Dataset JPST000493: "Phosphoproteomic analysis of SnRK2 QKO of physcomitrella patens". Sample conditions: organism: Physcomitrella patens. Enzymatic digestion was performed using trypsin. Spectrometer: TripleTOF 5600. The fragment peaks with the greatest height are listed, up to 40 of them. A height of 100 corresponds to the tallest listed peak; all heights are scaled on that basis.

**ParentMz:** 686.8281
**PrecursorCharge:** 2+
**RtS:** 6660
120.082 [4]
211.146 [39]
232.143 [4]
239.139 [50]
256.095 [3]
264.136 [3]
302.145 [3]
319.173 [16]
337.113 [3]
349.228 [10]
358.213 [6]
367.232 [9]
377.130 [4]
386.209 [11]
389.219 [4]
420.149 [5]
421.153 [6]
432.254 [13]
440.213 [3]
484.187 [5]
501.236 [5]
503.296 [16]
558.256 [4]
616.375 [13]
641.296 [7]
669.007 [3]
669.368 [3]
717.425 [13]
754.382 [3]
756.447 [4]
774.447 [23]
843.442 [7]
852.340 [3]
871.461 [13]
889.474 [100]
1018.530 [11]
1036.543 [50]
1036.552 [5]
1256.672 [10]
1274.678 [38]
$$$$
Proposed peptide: none found